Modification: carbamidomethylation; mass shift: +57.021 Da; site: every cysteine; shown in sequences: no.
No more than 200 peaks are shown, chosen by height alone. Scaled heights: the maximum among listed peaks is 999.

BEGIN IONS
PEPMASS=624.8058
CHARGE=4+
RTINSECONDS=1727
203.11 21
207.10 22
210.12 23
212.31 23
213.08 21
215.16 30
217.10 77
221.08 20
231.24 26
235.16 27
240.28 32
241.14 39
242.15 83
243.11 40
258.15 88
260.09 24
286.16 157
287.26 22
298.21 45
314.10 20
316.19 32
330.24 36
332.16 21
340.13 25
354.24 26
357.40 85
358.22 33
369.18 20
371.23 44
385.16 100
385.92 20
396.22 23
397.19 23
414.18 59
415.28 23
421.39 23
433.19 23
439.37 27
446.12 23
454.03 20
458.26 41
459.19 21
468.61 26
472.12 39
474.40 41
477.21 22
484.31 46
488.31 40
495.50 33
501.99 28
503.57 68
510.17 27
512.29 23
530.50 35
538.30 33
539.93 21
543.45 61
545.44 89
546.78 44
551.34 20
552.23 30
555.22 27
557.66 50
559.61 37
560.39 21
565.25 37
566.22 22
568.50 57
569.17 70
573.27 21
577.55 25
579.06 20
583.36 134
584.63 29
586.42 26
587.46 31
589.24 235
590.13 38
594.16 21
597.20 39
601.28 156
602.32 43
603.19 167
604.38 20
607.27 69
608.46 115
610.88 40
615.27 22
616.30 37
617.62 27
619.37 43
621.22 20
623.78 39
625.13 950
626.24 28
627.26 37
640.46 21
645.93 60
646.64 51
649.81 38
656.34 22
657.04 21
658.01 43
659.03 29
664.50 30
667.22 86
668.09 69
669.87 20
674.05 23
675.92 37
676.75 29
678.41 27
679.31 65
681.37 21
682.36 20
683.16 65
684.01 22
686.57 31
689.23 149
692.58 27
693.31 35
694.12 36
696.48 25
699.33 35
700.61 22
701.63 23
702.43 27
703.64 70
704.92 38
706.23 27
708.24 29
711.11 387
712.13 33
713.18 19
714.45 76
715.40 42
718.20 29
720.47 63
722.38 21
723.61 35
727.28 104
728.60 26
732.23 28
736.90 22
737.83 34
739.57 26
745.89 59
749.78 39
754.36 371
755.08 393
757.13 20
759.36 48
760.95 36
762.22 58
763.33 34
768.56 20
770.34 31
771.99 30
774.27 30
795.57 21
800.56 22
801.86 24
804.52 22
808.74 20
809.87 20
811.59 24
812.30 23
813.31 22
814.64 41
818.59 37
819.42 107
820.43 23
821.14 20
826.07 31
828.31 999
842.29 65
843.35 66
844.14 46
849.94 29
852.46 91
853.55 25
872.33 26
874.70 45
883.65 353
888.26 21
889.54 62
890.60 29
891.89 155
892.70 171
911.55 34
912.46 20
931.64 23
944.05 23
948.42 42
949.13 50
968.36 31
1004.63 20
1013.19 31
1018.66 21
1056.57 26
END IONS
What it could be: {"N[+0.9840]GLVSEIQFSSEDAEWSKNAKR": "strong, 95%"}
Modifications: deamidation on N1
Monoisotopic mass: 2495.1928 Da
Explained intensity: 27%
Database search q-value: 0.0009
Observed mass: 2495.194 Da
Order not shown by the fragments: N1-L3, S5-E6, A14-E15, W16-K18, N19-R22
Interpreted peaks:
a3 258.15
b3 286.16
b4 385.16
y4 488.31
y9++ 545.44
b6-H2O 583.36
b6 601.28
b6 isotope 602.32
y10++ 603.19
y11++ 667.22
y12++ 711.11
y13++ 754.36
y14++ 828.31
y7 889.54
y7 isotope 890.60
y15++ 891.89

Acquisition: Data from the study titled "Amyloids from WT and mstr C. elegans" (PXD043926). The sample derives from Caenorhabditis elegans. Protease for the digest: trypsin. MS/MS on Orbitrap Fusion Lumos, fragmentation by HCD. Fragment tolerance: 0.5 m/z.